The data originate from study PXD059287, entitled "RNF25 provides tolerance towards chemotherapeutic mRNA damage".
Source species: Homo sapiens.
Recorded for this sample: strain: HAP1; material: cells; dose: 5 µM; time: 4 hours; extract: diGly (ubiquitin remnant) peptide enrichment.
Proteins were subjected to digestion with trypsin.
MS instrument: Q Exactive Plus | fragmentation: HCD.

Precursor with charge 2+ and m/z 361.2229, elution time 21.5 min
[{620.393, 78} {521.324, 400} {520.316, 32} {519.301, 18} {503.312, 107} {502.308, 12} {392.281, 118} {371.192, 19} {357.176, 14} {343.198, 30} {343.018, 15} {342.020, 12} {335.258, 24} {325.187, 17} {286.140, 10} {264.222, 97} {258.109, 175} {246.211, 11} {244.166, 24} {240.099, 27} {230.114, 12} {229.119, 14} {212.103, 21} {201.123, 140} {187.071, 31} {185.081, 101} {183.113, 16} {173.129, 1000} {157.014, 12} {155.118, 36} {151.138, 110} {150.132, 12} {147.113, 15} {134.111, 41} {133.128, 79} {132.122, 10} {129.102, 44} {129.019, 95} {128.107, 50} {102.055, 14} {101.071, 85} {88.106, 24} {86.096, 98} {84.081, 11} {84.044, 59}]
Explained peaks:
151.138: y1 +K(+4.03)
264.222: y2 +L
335.258: y3 +A
392.281: y4 +G
521.324: y5 +E
620.393: y6 +V
201.123: b2 +TV
133.128: y1-H2O
134.111: y1-NH3
246.211: y2-H2O
503.312: y5-H2O
183.113: b2-H2O
173.129: a2
187.071: int. EG
229.119: int. VE
240.099: int. EGA-H2O
258.109: int. EGA
286.140: int. VEG
357.176: int. VEGA
371.192: int. EGAL
84.044: E-H2O immonium
86.096: L/I immonium
102.055: E immonium
Assignment: TVEGALK(+4.03) [0.99]
Modified residues: a SILAC label on K7; Molecular formula: C31H52[2H]4N8O11; Calculated monoisotopic mass: 720.4320 Da; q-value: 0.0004; Protein match: MICOS complex subunit MIC60 (IMMT, Q16891); Residues: 276-282; Organism: Homo sapiens